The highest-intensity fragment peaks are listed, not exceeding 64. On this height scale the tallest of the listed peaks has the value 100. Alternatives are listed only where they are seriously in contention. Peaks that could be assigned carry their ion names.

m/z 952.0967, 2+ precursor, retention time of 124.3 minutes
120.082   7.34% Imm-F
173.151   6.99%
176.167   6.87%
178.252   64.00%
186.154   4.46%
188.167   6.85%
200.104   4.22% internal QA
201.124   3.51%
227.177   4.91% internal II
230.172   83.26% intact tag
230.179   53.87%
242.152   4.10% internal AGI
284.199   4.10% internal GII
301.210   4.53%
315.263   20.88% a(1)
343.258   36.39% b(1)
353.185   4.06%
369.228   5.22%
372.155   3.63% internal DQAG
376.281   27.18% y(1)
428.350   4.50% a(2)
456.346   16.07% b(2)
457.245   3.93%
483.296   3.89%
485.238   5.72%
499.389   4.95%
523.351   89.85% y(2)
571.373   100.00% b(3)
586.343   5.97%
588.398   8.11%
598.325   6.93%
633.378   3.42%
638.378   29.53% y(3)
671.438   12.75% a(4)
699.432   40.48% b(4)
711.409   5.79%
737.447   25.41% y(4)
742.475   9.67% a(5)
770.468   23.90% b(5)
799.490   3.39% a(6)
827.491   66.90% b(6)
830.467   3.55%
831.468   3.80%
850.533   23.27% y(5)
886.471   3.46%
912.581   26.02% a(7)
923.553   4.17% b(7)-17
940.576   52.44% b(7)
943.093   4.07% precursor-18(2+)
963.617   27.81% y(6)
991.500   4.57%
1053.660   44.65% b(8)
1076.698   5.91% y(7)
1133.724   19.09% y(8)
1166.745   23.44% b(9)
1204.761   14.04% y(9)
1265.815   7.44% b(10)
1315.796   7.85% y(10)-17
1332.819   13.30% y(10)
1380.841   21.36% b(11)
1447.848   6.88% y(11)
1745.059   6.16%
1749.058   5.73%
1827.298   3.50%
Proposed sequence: (tmt)-ILDQAGIILVDFK(tmt) (confidence 0.99)
PTMs: a TMT 6/10/11-plex tag on the N-terminus and a TMT 6/10/11-plex tag on K13; Bonds covered: 12 of 12; Protein's organism: Desulfitobacterium hafniense; Measured neutral mass: 1902.179 Da

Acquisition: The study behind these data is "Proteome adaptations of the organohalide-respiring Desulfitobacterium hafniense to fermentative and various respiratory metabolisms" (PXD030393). The biological source of the sample is Desulfitobacterium hafniense DCB-2. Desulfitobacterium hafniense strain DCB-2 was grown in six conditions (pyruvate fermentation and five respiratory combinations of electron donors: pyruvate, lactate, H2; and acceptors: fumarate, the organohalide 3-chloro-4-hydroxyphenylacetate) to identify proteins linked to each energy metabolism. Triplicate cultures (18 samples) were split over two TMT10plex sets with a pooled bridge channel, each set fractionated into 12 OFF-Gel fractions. Experimental condition: strain: DCB-2; material: cells; extract: OFF-Gel peptide fraction; fraction: 01. Digest: trypsin. The measurements used Orbitrap Fusion Lumos as the mass spectrometer and HCD for fragmentation.